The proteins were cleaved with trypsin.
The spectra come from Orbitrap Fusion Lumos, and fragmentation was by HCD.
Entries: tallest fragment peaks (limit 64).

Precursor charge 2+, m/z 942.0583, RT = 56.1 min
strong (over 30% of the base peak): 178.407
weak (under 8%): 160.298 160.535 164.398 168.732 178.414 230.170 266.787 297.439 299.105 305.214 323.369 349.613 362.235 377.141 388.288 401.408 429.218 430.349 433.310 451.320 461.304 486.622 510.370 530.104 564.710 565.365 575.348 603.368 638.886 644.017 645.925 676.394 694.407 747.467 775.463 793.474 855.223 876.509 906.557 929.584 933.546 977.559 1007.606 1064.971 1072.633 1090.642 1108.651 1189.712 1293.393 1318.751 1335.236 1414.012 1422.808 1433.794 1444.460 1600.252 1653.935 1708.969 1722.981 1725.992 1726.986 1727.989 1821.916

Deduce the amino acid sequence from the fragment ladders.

In neutral form, the 2+ precursor at m/z 942.0583 has a mass of 1882.102 Da.

y ladder, starting at 19.018 for water plus a proton, read from the C-terminus:
y1 451.320: +432.302 = K(+304.21)
y2 565.365: +114.045 = N
y3 694.407: +129.042 = E
y4 793.474: +99.067 = V
y5 906.557: +113.083 = L/I
y6 1007.606: +101.049 = T
y7 1108.651: +101.045 = T
y? 1422.808: +314.157 = tentatively Q + W, order unknown
The gap from the last y ion to the whole peptide (MH+) is 460.30, which corresponds to tentatively R, or G + V, after taking off the terminal +304.21, order unknown

b ions: N-terminus first, starting mass one proton (1.007):
b1 362.235: +361.228 = G with the terminal +304.21
b2 461.304: +99.069 = V
b3 575.348: +114.044 = N
b4 676.394: +101.046 = T
b5 775.463: +99.069 = V
b6 876.509: +101.046 = T
b7 977.559: +101.050 = T
b8 1090.642: +113.083 = L/I
b9 1189.712: +99.070 = V
b10 1318.751: +129.039 = E
What is left from the last b ion to MH+ less water: 546.35 = tentatively K(+304.21) + N, order unknown

It matches [TMTpro]-GVNTVTTLVENK[TMTpro], which is 1882.102 Da by calculation. These steps cannot tell L from I.

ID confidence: very high
Peak identities: 305.21 is intact tag | 362.24 is b1 | 433.31 is a2 | 451.32 is y1 | 461.30 is b2 | 565.37 is y2 | 575.35 is b3 | 676.39 is b4 | 694.41 is y3 | 747.47 is a5 | 775.46 is b5 | 793.47 is y4 | 876.51 is b6 | 906.56 is y5 | 933.55 is precursor-NH3(2+) | 977.56 is b7 | 1007.61 is y6 | 1072.63 is b8-H2O | 1090.64 is b8 | 1108.65 is y7 | 1189.71 is b9 | 1318.75 is b10 | 1422.81 is y10